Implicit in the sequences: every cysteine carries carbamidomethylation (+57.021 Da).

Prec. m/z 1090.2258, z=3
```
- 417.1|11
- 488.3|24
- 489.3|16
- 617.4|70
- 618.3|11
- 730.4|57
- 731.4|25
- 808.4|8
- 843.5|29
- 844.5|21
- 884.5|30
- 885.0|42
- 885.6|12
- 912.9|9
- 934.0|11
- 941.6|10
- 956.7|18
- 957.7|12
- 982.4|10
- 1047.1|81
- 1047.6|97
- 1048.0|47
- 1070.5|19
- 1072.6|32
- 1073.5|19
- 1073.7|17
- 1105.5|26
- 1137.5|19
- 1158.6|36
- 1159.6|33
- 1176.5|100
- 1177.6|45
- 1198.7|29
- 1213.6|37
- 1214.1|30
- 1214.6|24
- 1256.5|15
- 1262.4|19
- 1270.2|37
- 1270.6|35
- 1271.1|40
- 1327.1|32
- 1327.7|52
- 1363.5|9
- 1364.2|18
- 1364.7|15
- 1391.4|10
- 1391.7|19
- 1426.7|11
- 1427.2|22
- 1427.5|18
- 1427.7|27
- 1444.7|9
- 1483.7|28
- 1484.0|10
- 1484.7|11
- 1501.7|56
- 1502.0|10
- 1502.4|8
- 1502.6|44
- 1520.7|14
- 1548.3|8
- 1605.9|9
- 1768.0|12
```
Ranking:
1. GLATTVGDEGGFAPDLPSNEAALELLLEAIER (probable)
Modified residues: none; Mass error: +1.4 ppm; Matched intensity: 51%; Cleavages seen: 11 of 31; Source protein: Enolase (eno, A0A1E7YMS9); Residues: 196-227; Taxon: Acidithiobacillus caldus; Measured neutral mass: 3267.656 Da; Order not shown by the fragments: G1-V6, G7-F12, P14-L16, P17-A22, L23-E24, I30-R32
Peak identities: 417.1 [y3] | 488.3 [y4] | 617.4 [y5] | 618.3 [y5 isotope] | 730.4 [y6] | 731.4 [y6 isotope] | 843.5 [y7] | 884.5 [y16++] | 956.7 [y8] | 957.7 [y8 isotope] | 1047.1 [y19++] | 1105.5 [b12] | 1158.6 [b13-H2O] | 1159.6 [b13-H2O isotope] | 1176.5 [b13] | 1177.6 [b13 isotope] | 1198.7 [y10] | 1213.6 [b25++ or y23++] | 1270.2 [b26++] | 1327.1 [b27++] | 1363.5 [y26++] | 1391.7 [b28++] | 1426.7 [b29++] | 1483.7 [b16-H2O or b30++] | 1501.7 [b16] | 1768.0 [y16]

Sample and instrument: Sampled organism(s): Acidithiobacillus caldus. Sample conditions: material: planktonic cells. The proteins had been digested by trypsin. Which instrument? LTQ Orbitrap Elite. Expect fragment mass errors of up to 0.5 m/z.